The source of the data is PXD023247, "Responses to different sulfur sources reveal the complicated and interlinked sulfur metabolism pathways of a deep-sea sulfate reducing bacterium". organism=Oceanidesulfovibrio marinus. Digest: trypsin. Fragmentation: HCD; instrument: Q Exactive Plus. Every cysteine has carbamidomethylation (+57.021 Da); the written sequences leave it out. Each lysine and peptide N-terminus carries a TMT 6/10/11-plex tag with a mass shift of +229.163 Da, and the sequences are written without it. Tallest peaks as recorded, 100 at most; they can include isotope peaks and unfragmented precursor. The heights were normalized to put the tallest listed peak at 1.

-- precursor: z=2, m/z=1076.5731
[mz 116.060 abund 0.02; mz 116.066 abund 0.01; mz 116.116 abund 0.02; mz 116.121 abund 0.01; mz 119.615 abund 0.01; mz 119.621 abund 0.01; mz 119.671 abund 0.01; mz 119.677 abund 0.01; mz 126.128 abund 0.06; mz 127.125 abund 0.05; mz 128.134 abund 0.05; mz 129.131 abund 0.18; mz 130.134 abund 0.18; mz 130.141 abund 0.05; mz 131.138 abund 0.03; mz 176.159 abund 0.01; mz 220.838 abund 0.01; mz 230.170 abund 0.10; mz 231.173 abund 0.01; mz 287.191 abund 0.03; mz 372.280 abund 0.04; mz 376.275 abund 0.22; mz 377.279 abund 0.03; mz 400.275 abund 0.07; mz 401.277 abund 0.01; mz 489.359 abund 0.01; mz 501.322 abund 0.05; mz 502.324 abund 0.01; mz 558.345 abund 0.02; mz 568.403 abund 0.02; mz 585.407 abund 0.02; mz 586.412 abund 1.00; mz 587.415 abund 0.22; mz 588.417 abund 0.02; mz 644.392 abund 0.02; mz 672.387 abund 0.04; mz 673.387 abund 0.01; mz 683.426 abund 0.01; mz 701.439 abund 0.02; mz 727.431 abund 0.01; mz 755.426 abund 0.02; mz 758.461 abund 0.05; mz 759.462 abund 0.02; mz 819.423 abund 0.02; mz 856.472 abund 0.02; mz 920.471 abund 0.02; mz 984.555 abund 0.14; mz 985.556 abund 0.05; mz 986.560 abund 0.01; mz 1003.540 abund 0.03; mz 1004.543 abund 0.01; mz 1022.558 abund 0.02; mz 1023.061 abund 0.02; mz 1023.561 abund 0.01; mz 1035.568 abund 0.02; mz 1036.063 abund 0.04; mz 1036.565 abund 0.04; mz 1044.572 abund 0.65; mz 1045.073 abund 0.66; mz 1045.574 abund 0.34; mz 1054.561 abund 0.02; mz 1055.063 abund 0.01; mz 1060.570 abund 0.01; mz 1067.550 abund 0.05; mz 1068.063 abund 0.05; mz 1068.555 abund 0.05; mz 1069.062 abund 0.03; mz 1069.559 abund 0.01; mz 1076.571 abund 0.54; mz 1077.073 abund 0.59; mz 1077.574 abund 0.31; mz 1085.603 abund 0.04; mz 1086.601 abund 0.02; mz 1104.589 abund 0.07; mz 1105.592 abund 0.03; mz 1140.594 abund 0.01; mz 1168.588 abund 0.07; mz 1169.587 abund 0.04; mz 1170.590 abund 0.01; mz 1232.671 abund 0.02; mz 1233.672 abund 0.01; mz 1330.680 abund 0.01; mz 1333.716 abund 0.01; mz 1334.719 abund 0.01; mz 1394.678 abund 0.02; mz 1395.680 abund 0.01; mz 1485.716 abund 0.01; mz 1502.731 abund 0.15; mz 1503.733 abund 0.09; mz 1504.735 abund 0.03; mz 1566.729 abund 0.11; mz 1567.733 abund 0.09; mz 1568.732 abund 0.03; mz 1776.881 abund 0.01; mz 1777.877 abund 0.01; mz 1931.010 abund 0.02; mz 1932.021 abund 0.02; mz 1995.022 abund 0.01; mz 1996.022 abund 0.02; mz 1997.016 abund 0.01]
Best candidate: GITGNM(+15.99)TFTPEGDPIK
Posterior probability: 99%
Modified residues: oxidation on M6
Matched intensity: 91%
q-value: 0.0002
Measured neutral mass: 2151.132 Da
Order taken from the database: P10-E11
Peak assignments:
586.412: y3
1045.073: precursor-64^2 13C
1044.572: precursor-64^2
1077.073: precursor^2 13C
1076.571: precursor^2
1045.574: precursor-64^2 13C2
1077.574: precursor^2 13C2
376.275: y1
587.415: y3 13C
129.131: reporter
130.134: reporter
1502.731: b13-64
984.555: y7
1566.729: b13
230.170: cleaved tag
1503.733: b13-64 13C
1567.733: b13 13C
400.275: b2
1104.589: b9-64
1168.588: b9
126.128: reporter
985.556: y7 13C
128.134: reporter
130.141: reporter
127.125: reporter
758.461: y5
501.322: b3
672.387: b5
372.280: a2
1085.603: y8
1169.587: b9 13C
1568.732: b13 13C2
1003.540: b8-64
287.191: b1
1105.592: b9-64 13C
131.138: reporter
377.279: y1 13C
1504.735: b13-64 13C2
644.392: a5
1232.671: y9
558.345: b4
588.417: y3 13C2
1086.601: y8 13C
856.472: b7-64
759.462: y5 13C
1394.678: b11
755.426: b6-64
819.423: b6
568.403: y3-18
920.471: b7
701.439: y4
1004.543: b8-64 13C
1330.680: b11-64
1333.716: y10
673.387: b5 13C
1233.672: y9 13C
1777.877: b15 13C
683.426: y4-18
1334.719: y10 13C
1776.881: b15
502.324: b3 13C
986.560: y7 13C2
401.277: b2 13C
231.173: cleaved tag 13C
489.359: y2
1395.680: b11 13C
1140.594: a9
1170.590: b9 13C2